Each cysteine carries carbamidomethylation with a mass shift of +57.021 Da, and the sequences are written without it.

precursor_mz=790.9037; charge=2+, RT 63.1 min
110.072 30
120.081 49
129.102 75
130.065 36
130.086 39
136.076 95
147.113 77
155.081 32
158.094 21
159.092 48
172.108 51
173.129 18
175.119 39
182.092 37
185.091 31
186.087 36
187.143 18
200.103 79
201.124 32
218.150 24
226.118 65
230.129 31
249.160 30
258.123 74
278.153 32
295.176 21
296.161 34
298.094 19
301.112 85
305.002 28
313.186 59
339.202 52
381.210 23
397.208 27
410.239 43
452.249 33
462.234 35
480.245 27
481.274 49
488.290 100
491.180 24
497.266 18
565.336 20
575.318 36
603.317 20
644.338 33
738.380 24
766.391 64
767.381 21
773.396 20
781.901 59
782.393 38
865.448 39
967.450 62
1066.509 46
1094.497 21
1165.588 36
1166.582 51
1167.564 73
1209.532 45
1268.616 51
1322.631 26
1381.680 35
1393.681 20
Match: QALTTVNDYSPLMK
Confidence: high
PTMs: none; Chemical formula: C69H113N17O23S; Monoisotopic mass: 1579.7916 Da; Backbone bonds with an ion: 10 of 13; Measured neutral mass: 1579.793 Da
Labelled peaks:
110.072 30 n/a
120.081 49 n/a
129.102 75 y1-H2O
130.065 36 n/a
130.086 39 y1-NH3
136.076 95 imm(Y)
147.113 77 y1
155.081 32 n/a
158.094 21 n/a
159.092 48 n/a
172.108 51 a2
173.129 18 internal-TV-CO
175.119 39 n/a
182.092 37 b2-H2O
185.091 31 internal-SP
186.087 36 n/a
187.143 18 n/a
200.103 79 b2
201.124 32 internal-TV
218.150 24 n/a
226.118 65 n/a
230.129 31 n/a
249.160 30 n/a
258.123 74 n/a
278.153 32 y2
295.176 21 b3-H2O
296.161 34 b3-NH3
298.094 19 n/a
301.112 85 n/a
305.002 28 n/a
313.186 59 b3
339.202 52 n/a
381.210 23 n/a
397.208 27 b4-NH3
410.239 43 n/a
452.249 33 n/a
462.234 35 n/a
480.245 27 n/a
481.274 49 n/a
488.290 100 y4
491.180 24 n/a
497.266 18 b5-H2O
565.336 20 n/a
575.318 36 y5
603.317 20 n/a
644.338 33 n/a
738.380 24 y6
766.391 64 n/a
767.381 21 n/a
773.396 20 n/a
781.901 59 parent-H2O^2
782.393 38 parent-NH3^2
865.448 39 n/a
967.450 62 y8
1066.509 46 y9
1094.497 21 n/a
1165.588 36 n/a
1166.582 51 n/a
1167.564 73 y10
1209.532 45 n/a
1268.616 51 y11
1322.631 26 n/a
1381.680 35 y12
1393.681 20 n/a

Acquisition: Proteolysis was carried out with trypsin. Acquired on Q Exactive HF-X with HCD.